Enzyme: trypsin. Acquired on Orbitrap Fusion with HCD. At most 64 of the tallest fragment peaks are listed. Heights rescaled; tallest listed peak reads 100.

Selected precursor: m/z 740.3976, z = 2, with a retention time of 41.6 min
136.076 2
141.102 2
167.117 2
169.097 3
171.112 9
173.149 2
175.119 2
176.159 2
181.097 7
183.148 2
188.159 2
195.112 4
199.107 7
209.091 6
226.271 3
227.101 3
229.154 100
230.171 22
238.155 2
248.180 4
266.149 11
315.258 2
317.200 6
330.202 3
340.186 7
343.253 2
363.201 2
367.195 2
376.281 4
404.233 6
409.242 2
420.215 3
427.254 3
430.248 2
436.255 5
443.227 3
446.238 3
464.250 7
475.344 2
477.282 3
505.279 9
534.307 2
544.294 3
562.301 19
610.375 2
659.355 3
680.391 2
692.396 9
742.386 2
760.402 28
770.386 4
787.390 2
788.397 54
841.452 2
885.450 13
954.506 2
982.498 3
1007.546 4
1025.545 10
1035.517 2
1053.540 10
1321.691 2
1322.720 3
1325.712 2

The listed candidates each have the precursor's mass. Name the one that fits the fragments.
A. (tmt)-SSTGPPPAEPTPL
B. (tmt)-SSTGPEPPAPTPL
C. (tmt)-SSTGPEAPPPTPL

(tmt)-SSTGPEPPAPTPL, option B. How many b and y ions match? 9 for A, 13 for B and 11 for C.

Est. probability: 99%
Fragment assignments:
- 141.102: internal PA-CO
- 167.117: internal PP-CO
- 169.097: internal PA
- 171.112: internal PT-CO
- 181.097: internal PT-H2O
- 195.112: internal PP
- 199.107: internal PT
- 209.091: internal PE-H2O
- 227.101: internal PE
- 229.154: y2
- 230.171: whole tag
- 266.149: internal PPA
- 317.200: b1
- 330.202: y3
- 363.201: internal PPAP
- 367.195: internal PAPT
- 404.233: b2
- 409.242: y4-H2O
- 427.254: y4
- 464.250: internal PPAPT
- 477.282: a3
- 505.279: b3
- 534.307: a4
- 544.294: b4-H2O
- 562.301: b4
- 659.355: b5
- 692.396: y7
- 760.402: a6
- 770.386: b6-H2O
- 788.397: b6
- 885.450: b7
- 954.506: a8
- 982.498: b8
- 1025.545: a9
- 1053.540: b9